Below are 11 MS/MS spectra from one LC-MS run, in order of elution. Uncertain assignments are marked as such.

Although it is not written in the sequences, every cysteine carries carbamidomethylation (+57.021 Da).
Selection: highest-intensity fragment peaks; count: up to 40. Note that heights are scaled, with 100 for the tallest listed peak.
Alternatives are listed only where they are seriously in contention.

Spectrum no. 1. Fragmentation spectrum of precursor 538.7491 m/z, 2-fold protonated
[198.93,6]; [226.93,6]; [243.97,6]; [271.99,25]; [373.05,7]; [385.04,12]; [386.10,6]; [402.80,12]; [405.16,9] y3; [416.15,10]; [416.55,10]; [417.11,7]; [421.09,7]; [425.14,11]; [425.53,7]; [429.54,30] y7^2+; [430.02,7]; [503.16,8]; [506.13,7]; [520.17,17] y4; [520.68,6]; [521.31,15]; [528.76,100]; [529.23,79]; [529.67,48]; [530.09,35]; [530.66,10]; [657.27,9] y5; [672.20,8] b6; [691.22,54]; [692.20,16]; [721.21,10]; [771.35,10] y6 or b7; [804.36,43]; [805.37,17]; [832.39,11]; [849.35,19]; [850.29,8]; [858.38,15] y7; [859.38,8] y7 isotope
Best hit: AFSNHDVMR, 99%
Theoretical neutral mass: 1075.4869 Da; Residues whose order the peaks leave open: A1-F2, S3-N4, V7-R9

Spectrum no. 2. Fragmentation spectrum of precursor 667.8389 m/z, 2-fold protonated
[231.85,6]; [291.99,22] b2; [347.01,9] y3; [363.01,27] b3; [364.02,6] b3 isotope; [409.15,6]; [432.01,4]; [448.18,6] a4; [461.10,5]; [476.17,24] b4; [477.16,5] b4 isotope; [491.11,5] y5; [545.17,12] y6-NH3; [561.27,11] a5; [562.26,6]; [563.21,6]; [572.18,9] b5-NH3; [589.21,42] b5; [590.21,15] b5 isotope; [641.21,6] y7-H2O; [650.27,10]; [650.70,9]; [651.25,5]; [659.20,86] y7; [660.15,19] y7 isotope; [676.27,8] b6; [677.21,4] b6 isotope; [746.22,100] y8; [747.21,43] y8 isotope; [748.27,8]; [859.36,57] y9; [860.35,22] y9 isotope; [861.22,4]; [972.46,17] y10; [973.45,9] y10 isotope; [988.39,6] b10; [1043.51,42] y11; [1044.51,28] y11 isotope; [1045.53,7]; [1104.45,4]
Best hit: YQALLSPAGSN[+0.9840]GR, 95%
Theoretical neutral mass: 1333.6626 Da; Residues whose order the peaks leave open: Y1-Q2, P7-A8, G9-S10, N11-R13

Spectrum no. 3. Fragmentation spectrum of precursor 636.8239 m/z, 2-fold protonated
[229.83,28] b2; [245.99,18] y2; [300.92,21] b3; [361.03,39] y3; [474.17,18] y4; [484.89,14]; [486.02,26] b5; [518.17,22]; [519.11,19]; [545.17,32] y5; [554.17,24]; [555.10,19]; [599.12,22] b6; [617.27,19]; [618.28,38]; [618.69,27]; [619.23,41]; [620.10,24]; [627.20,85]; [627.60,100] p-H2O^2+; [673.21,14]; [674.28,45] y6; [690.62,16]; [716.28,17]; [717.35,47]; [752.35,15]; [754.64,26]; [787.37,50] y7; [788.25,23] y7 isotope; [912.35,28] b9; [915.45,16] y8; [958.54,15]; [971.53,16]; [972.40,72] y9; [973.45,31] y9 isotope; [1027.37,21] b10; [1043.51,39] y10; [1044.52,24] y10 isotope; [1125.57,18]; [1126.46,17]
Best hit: NDAGQIQ[+0.9840]ALDVK, 99%
Theoretical neutral mass: 1271.6357 Da; Residues whose order the peaks leave open: N1-D2, V11-K12

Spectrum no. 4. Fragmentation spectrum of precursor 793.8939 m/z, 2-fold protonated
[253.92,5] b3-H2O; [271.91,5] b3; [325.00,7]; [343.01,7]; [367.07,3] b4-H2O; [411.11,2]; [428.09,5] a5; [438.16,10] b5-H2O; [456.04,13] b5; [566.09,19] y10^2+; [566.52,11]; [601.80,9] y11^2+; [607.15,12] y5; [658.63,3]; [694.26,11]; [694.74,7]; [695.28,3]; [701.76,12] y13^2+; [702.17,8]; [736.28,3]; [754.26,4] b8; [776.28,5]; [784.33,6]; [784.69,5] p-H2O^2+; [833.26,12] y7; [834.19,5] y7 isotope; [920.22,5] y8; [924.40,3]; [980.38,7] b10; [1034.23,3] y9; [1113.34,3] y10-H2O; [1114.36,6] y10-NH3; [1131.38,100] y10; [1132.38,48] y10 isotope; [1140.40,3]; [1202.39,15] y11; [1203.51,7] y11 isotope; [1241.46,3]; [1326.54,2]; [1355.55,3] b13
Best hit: AISLAPNSPEPYN[+0.9840]GR, 90%
Theoretical neutral mass: 1585.7736 Da; Residues whose order the peaks leave open: A1-I2, P9-E10, P11-N13, G14-R15

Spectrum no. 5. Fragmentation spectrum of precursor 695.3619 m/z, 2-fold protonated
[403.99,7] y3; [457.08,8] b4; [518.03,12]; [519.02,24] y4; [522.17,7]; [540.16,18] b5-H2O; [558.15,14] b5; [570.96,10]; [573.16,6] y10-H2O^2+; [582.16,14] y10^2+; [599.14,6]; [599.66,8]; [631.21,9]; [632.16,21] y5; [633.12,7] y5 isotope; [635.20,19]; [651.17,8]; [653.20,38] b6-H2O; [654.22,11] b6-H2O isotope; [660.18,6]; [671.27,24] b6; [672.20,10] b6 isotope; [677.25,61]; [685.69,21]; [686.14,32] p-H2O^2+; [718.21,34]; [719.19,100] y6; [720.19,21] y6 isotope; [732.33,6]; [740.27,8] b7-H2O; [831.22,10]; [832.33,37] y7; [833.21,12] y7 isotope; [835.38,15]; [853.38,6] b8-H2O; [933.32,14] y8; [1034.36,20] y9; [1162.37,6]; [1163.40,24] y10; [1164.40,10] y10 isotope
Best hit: LIETTISIN[+0.9840]DNR, 70%; alternatively LIETTISINDN[+0.9840]R, 30%

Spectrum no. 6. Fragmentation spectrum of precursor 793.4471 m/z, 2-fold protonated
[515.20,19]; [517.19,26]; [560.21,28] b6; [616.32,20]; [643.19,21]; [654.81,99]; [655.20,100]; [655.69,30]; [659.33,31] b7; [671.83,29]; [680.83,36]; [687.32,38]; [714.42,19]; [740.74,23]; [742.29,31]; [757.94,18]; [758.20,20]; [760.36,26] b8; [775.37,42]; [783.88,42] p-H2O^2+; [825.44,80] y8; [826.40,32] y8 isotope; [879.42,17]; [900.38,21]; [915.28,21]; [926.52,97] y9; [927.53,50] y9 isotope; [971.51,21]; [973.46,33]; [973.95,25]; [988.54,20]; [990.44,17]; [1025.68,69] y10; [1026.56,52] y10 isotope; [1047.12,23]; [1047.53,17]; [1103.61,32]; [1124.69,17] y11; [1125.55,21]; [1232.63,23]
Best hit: AGGFQVVTPQAIAAVR via the M+1 peak, 90%
Theoretical neutral mass: 1583.8784 Da; Residues whose order the peaks leave open: A1-Q5, P9-R16

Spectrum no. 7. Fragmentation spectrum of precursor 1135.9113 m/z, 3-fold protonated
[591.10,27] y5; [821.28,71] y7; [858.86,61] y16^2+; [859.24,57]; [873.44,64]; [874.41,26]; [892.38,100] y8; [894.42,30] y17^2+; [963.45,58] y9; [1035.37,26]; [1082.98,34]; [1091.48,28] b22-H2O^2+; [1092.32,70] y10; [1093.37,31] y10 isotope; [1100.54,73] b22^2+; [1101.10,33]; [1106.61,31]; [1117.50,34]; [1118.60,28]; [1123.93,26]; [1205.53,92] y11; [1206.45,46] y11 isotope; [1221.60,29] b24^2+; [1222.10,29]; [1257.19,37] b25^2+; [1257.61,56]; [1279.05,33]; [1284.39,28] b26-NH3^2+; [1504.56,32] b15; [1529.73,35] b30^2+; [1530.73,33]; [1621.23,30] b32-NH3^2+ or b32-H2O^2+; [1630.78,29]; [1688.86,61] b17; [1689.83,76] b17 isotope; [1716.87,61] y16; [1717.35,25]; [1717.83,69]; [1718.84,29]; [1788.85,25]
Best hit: KSTLSLISGSSDVNDLAPSDLVIEAATEDETVK via the M+1 peak, 90%
Theoretical neutral mass: 3403.7094 Da; Protein: 3-hydroxybutyryl-CoA dehydrogenase (B5P46_29475, A0A1B1CCA4); Residues whose order the peaks leave open: K1-D15, P18-V22, T27-E28, D29-E30, T31-K33

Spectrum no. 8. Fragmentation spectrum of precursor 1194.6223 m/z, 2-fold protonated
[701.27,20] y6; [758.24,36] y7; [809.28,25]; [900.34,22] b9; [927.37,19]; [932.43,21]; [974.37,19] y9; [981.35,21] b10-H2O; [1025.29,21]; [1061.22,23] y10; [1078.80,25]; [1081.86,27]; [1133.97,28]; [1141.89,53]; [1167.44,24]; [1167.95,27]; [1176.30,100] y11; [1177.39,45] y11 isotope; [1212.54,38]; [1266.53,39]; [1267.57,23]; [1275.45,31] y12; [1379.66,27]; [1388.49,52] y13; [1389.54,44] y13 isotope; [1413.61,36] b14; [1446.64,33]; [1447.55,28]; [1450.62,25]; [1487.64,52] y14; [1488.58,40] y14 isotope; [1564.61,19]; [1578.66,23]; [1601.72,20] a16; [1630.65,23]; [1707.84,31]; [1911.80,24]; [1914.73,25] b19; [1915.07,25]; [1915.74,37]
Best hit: ILSMVDGAIVLVDSSEGPMPQTK via the M+1 peak, 90%
Theoretical neutral mass: 2386.2124 Da; Residues whose order the peaks leave open: I1-I9, S15-E16, P18-M19, P20-K23

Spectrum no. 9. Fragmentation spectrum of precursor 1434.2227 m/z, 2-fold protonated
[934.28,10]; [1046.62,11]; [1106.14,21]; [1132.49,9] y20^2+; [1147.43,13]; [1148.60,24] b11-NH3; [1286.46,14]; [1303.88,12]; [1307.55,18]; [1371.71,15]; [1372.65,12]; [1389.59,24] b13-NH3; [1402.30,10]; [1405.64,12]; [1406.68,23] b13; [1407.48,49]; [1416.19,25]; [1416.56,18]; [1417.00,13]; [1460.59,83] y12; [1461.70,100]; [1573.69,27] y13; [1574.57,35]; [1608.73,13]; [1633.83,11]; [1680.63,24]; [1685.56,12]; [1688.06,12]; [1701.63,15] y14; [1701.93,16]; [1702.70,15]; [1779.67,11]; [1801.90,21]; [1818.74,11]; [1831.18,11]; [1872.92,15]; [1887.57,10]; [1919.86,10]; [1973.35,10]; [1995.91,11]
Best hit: LFTQLFGSTAVQIPEPTSPYAWEQR via the M+1 peak, 65%; alternatively LFTQLFGSTAVQ[+0.9840]IPEPTSPYAWEQR, 15%

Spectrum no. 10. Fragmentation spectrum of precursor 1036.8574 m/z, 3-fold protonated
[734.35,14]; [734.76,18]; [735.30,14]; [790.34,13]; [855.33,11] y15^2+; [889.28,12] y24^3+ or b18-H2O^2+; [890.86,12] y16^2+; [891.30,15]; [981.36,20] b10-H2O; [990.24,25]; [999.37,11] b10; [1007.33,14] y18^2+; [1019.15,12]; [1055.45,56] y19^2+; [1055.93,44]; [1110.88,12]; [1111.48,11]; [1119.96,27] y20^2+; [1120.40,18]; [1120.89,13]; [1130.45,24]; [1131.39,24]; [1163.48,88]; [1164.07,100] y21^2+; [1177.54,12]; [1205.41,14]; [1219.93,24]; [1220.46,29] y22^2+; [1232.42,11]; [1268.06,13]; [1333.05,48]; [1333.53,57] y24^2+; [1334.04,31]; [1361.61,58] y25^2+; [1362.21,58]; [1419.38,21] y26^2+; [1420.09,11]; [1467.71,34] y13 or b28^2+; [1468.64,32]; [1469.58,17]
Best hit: TGLDGPELSEPTMALQ[+0.9840]PGHAVDFIIETLR, 45%

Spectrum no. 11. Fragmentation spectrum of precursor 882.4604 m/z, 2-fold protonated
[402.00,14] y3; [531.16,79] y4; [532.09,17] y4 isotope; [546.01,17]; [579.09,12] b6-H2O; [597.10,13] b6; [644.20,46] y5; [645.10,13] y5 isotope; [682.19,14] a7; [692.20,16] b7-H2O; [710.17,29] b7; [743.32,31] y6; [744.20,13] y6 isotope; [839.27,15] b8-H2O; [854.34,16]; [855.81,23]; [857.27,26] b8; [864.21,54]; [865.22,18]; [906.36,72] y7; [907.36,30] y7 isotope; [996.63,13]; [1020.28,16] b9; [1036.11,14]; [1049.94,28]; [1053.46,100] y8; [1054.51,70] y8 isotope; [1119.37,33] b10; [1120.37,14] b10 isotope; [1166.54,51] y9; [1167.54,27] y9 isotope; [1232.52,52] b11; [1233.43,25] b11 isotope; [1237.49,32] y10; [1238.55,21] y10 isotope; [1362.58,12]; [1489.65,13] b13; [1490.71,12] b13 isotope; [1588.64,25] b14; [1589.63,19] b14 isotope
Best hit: YGFSAAIFYVLEQVR via the M+1 peak, 99%
Theoretical neutral mass: 1761.9090 Da; Residues whose order the peaks leave open: Y1-A5

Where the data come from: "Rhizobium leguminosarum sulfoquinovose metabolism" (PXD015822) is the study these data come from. The analysed material came from Rhizobium cf. leguminosarum. Peptides were generated by digestion with trypsin. Fragmentation: CID; instrument: LTQ Orbitrap Elite. Fragment tolerance: 0.5 m/z.